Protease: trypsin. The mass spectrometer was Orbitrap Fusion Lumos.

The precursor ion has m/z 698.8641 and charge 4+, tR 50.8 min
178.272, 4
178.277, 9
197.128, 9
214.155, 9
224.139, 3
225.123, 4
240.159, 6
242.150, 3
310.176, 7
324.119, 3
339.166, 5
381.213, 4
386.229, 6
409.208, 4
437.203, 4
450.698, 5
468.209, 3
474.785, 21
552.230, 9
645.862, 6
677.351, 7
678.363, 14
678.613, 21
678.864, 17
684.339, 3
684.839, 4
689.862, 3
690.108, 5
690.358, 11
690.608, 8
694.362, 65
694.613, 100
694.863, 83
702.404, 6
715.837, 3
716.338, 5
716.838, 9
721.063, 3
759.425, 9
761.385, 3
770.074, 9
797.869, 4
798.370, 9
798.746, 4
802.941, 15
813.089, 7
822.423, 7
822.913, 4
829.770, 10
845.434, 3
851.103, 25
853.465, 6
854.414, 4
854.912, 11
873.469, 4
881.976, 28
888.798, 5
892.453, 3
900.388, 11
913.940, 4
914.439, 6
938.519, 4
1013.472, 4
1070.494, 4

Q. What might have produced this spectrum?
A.
* QLNEM[Oxidation]RELGTSNLNLDARNLLAYK | 99%

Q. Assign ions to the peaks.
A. [(214.155, "a2+"), (224.139, "b2-H2O+"), (225.123, "b2-NH3+"), (242.150, "b2+"), (310.176, "y2+"), (339.166, "b3-NH3+"), (381.213, "y3+"), (450.698, "b7-NH3++"), (468.209, "b4-NH3+"), (474.785, "y8++"), (645.862, "y11++"), (694.362, "precursor-H2O++++"), (694.613, "precursor-NH3++++"), (694.863, "precursor-NH3++++ iso1"), (702.404, "y12++"), (721.063, "y19+++"), (759.425, "y13++"), (770.074, "y20+++"), (802.941, "y14++"), (813.089, "y21+++"), (851.103, "y22+++"), (853.465, "y15++"), (873.469, "y16-NH3++"), (881.976, "y16++"), (888.798, "y23+++"), (900.388, "b7-NH3+"), (913.940, "b16-H2O++"), (914.439, "b16-NH3++"), (938.519, "y17++"), (1013.472, "b8-NH3+"), (1070.494, "b9-NH3+")]

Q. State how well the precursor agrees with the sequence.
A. The m/z should be 698.8644 in theory, so the error is -0.5 ppm.